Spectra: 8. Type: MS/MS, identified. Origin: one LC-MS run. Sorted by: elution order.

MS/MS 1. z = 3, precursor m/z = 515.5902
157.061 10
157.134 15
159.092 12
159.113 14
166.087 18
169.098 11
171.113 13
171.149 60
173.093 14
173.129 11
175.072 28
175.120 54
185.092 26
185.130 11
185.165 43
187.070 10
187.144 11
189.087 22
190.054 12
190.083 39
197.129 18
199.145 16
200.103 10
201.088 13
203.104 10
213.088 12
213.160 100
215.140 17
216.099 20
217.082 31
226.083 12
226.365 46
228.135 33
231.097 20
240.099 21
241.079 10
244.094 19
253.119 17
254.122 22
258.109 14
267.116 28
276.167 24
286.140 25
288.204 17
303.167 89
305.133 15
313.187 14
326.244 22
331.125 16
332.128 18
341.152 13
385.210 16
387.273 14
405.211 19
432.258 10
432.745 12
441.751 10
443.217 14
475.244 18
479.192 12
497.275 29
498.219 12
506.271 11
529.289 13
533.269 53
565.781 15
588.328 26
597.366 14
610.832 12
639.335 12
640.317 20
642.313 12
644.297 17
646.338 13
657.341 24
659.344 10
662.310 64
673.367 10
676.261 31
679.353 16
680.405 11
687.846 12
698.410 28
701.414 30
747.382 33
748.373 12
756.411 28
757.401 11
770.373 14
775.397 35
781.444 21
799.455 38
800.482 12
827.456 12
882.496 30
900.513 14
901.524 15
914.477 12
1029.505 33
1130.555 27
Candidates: {"LAQAEEQLEQETR": "99%"}
Ion assignments:
662.310,y5
175.120,y1
533.269,y4
775.397,y6
276.167,y2
405.211,y3
644.297,y5-H2O
157.134,a2
313.187,b3
770.373,b7
642.313,b6
185.130,b2

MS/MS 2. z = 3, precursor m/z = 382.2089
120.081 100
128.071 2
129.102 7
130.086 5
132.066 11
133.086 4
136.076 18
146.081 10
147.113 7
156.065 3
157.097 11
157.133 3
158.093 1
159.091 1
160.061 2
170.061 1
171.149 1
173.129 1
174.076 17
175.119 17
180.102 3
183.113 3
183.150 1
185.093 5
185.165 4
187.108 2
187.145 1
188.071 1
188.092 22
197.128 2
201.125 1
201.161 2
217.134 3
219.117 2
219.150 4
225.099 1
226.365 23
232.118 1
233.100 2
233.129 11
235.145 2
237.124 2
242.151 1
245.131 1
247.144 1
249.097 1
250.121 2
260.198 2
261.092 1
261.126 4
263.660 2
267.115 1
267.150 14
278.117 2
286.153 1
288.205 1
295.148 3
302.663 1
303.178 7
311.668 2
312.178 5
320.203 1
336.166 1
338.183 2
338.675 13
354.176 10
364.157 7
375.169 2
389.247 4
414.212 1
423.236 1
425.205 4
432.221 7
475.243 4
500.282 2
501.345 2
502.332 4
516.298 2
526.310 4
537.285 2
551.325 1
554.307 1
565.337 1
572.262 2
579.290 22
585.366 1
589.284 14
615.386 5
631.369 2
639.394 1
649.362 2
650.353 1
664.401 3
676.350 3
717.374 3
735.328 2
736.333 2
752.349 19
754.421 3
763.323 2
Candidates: {"LNYDIHTLR": "90%"}
Ion assignments:
136.076,Imm-Y
175.119,y1
526.310,y4
389.247,y3
754.421,y6
263.660,y4²⁺
288.205,y2
158.093,y1-NH3
320.203,y5²⁺
639.394,y5

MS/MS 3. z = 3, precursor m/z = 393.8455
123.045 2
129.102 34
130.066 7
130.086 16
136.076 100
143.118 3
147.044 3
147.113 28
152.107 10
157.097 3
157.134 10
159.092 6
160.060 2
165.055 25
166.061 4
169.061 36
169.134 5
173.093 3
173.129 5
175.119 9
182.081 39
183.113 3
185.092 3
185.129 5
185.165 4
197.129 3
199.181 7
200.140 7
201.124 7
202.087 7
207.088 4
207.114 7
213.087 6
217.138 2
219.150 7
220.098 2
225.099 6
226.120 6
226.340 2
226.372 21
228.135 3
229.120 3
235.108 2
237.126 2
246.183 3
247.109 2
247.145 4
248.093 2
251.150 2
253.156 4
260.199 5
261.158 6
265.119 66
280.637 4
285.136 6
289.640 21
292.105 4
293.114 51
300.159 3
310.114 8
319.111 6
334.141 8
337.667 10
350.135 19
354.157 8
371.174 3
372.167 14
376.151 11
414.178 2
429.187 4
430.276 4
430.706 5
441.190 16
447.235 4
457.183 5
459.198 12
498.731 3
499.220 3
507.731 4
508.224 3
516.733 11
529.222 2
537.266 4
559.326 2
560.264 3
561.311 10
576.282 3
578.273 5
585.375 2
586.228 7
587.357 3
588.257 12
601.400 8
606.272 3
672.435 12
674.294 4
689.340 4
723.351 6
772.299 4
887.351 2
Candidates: {"FGDHFEWNK": "90%"}
Ion assignments:
129.102,y1-H2O
147.113,y1
130.086,y1-NH3
516.733,y8²⁺
159.092,Imm-W
723.351,y5
261.158,y2
430.706,y6²⁺
457.183,b4
429.187,a4
507.731,y8-H2O²⁺
447.235,y3
576.282,y4
508.224,y8-NH3²⁺

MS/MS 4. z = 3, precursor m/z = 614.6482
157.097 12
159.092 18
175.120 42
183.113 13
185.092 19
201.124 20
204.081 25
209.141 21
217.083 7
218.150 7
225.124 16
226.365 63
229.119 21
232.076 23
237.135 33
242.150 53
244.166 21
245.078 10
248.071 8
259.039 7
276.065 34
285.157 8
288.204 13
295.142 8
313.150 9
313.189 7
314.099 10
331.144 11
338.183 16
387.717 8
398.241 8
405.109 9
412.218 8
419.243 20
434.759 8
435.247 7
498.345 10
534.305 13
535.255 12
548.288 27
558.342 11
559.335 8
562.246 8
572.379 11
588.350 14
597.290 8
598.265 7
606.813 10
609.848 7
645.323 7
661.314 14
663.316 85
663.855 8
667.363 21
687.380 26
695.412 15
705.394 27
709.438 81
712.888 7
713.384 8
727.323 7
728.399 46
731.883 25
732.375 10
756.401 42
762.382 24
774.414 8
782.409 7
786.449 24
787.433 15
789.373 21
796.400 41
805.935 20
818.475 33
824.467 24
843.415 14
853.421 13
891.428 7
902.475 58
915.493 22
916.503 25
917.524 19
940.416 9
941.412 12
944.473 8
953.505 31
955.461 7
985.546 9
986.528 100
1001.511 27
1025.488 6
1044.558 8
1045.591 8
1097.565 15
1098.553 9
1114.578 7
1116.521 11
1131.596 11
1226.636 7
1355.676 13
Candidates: {"C(cam)AVSVLDNDALAQRPGR": "90%"}
Ion assignments:
175.120,y1
756.401,y14²⁺
204.081,a2
232.076,b2
667.363,y6-NH3
805.935,y15²⁺
1097.565,y10
331.144,b3
606.813,y11²⁺
434.759,y8²⁺
713.384,y13²⁺ M+1
712.888,y13²⁺
Probably co-isolated: IQAEVEAQLAR, charge 2, m/z 614.34; its peaks: b2 242.150, b3 313.189, y6 687.380, y7 786.449, y8 915.493, y9 986.528

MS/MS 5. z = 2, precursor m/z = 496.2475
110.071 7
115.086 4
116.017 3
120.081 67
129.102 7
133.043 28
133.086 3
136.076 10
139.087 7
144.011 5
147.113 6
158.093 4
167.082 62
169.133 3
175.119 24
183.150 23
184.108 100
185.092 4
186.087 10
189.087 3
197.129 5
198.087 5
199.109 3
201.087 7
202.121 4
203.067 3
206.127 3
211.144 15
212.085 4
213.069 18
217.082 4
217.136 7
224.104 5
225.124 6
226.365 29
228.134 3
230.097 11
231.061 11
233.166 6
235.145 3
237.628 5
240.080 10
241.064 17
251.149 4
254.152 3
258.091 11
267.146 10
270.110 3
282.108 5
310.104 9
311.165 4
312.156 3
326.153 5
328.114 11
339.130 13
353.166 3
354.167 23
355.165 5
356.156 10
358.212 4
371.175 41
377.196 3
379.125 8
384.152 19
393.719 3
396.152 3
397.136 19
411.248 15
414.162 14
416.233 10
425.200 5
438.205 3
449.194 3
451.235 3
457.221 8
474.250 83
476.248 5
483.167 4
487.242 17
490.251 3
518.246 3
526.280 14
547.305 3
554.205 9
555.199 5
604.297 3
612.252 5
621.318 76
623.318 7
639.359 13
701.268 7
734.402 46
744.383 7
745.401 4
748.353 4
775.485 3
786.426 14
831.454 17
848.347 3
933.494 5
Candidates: {"C(cam)PIFPMAR": "99%"}
Ion assignments:
474.250,y4
621.318,y5
120.081,Imm-F
734.402,y6
371.175,b3
133.043,a1
175.119,y1
487.242,parent-H2O²⁺
831.454,y7
230.097,a2
258.091,b2
416.233,y7²⁺
240.080,b2-H2O
457.221,y4-NH3
237.628,y4²⁺
358.212,internal-PIF
158.093,y1-NH3
311.165,y5²⁺
490.251,a4
353.166,b3-H2O
518.246,b4
377.196,y3
604.297,y5-NH3

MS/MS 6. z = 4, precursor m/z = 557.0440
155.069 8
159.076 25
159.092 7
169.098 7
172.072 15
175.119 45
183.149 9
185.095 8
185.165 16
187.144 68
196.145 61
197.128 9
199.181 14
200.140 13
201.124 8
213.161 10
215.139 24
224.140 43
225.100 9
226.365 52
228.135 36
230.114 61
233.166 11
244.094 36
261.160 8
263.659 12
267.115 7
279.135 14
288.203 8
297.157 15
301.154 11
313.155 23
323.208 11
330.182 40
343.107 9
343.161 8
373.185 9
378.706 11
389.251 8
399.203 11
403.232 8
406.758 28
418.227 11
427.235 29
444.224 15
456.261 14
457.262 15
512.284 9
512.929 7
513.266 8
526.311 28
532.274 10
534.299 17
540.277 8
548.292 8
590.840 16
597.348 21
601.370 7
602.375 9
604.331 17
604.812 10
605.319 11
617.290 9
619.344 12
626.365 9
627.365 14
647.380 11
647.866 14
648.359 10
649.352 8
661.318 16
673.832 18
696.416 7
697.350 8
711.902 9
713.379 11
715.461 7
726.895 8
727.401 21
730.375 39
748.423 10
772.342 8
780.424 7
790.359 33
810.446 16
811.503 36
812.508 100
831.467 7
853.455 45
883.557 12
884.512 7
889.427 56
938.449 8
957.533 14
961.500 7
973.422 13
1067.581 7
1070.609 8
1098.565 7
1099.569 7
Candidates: {"GNMGVSSGLELLTLPHGHHLR": "90%"}
Ion assignments:
175.119,y1
853.455,y7
427.235,y7²⁺
534.299,y9²⁺
590.840,y10²⁺
172.072,b2
619.344,y5
647.380,y11²⁺
378.706,y6²⁺
711.902,y12²⁺
343.107,b4-NH3
288.203,y2
1067.581,y9
831.467,y15-H2O²⁺
Probably co-isolated: TGAAPIIDVVR, charge 2, m/z 556.33; its peaks: b2 159.076, b3 230.114, b4 301.154, y5 601.370, y7 811.503

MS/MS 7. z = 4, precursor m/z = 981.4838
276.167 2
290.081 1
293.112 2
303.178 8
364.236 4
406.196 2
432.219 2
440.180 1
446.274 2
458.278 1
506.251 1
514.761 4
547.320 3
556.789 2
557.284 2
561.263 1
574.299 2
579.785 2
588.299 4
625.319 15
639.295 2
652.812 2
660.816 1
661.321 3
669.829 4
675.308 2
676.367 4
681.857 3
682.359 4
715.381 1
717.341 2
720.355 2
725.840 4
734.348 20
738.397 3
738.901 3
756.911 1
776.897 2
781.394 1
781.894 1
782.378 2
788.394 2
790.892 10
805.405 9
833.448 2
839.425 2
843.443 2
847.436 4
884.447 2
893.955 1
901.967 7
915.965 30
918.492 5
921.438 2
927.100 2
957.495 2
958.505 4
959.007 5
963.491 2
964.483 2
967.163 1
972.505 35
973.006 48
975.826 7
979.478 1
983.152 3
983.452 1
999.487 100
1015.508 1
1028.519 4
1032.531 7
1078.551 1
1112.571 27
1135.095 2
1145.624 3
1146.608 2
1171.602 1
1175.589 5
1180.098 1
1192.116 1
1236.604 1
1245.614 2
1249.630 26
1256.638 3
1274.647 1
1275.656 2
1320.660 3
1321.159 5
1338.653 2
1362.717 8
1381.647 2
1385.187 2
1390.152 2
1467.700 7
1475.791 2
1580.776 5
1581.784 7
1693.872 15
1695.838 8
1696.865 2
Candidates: {"QMELHPDKPPILLVAGKDDMEMC(cam)ELNLEETGLTR": "90%"}
Ion assignments:
805.405,y7
1032.531,y9
918.492,y8
676.367,y6
547.320,y5
1256.638,y11-H2O
1145.624,y10
639.295,b5
446.274,y4
884.447,y31⁴⁺
788.394,y7-NH3
964.483,b25³⁺
1275.656,y11 M+1
833.448,b15-NH3²⁺
276.167,y2
1236.604,b22-NH3²⁺
756.911,b13²⁺
1274.647,y11
1015.508,y9-NH3
979.478,b8

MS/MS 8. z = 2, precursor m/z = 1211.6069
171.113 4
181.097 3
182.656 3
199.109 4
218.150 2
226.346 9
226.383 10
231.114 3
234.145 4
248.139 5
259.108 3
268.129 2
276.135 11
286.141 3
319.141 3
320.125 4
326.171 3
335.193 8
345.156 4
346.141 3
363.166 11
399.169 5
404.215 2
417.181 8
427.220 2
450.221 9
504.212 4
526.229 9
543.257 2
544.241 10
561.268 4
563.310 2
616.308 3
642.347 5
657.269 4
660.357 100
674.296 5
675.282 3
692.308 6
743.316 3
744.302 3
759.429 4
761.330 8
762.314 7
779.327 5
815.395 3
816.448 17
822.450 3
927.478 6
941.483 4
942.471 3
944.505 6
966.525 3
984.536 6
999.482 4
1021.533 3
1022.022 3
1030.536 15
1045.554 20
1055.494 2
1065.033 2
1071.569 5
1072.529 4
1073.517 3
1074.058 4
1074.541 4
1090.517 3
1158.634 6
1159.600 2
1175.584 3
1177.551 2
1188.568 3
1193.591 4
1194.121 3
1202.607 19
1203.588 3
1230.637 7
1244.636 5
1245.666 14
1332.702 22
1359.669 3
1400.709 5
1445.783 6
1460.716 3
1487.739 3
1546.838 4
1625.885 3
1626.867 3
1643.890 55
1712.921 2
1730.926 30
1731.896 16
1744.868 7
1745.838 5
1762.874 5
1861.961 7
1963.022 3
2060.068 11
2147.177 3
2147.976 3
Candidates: {"QFSPTMSPTLSSITQGVPLDTSK": "90%"}
Ion assignments:
660.357,y6
1643.890,y16
1730.926,y17
1332.702,y13
1045.554,y10
1202.607,parent-H2O²⁺
816.448,y8
1030.536,y20²⁺
1245.666,y12
276.135,b2
2060.068,y20
363.166,b3
544.241,b5-NH3
450.221,y4
417.181,internal-SPTM
335.193,y3
761.330,b7-H2O
1744.868,b17-H2O
1861.961,y18
762.314,b7-NH3
1445.783,y14
927.478,y9-NH3
1158.634,y11
692.308,b6
944.505,y9
1762.874,b17
248.139,a2
1745.838,b17-NH3
642.347,y6-H2O
674.296,b6-H2O
199.109,internal-PT
1074.058,y21²⁺
345.156,b3-H2O
1546.838,y15
561.268,b5
759.429,y7
234.145,y2
171.113,internal-PT-CO
326.171,internal-PLD
1625.885,y16-H2O
1090.517,b10
1021.533,y20-H2O²⁺
675.282,b6-NH3
822.450,y16²⁺
1460.716,b14-H2O
1626.867,y16-NH3
1963.022,y19
259.108,b2-NH3
181.097,internal-PT-H2O
1359.669,b13-H2O
286.141,internal-SPT
346.141,b3-NH3
1022.022,y20-NH3²⁺
1177.551,b11
563.310,y5
543.257,b5-H2O
427.220,internal-PLDT
1712.921,y17-H2O
268.129,internal-SPT-H2O

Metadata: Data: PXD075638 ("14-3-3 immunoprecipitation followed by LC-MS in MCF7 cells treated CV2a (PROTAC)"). Organism(s): Homo sapiens. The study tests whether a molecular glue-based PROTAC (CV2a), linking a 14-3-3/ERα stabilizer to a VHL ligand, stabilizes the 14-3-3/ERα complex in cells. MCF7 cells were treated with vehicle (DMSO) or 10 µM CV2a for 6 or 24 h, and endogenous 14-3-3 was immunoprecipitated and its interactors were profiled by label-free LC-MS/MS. Digestion: trypsin. For these measurements the instrument was Orbitrap Exploris 480 and fragmentation was done by HCD.